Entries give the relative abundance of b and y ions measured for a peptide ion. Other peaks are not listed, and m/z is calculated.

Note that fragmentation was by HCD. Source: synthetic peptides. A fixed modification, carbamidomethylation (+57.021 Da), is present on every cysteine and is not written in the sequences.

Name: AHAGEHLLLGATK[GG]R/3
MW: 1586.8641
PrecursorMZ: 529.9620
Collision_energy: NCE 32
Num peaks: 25
175.119 70 y1
209.103 280 b2
280.140 50 b3
302.135 509 b6++
337.162 10 b4
358.677 539 b7++
380.227 10 y6++
415.219 260 b8++
417.257 20 y2
466.204 80 b5
471.761 40 b9++
500.272 30 b10++
518.305 70 y3
561.841 30 y9++
589.342 120 y4
603.263 509 b6
646.363 999 y5
654.873 20 y11++
690.391 190 y12++
716.347 160 b7
758.921 20 y13++
759.447 849 y6
829.432 60 b8
872.531 460 y7
985.615 80 y8

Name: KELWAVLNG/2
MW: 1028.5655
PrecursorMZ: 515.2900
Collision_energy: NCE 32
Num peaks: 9
190.082 400 y2
258.145 80 b2
303.166 100 y3
314.676 10 b5++
371.229 130 b3
557.308 80 b4
628.345 420 b5
727.414 999 b6
840.498 260 b7

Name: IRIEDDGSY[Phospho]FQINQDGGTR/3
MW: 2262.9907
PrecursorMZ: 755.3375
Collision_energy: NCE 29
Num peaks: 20
175.119 90 y1
270.192 30 b2
333.188 40 y3
390.210 280 y4
430.715 40 y8++
505.237 220 y5
565.232 90 b9++
627.346 100 b5
633.295 210 y6
702.795 100 b11++
742.373 130 b6
747.338 999 y7
799.394 150 b7
860.422 500 y8
886.427 160 b8
988.481 150 y9
1129.456 519 b9
1135.549 90 y10
1276.525 210 b10
1404.583 260 b11

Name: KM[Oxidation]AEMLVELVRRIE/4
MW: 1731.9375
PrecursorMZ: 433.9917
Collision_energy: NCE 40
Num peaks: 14
148.060 70 y1
261.145 20 y2
276.138 40 b2
336.711 60 y5++
347.175 70 b3
393.253 270 y6++
417.246 60 y3
457.775 420 y7++
476.217 220 b4
507.309 999 y8++
563.851 470 y9++
607.258 150 b5
629.371 80 y10++
720.342 30 b6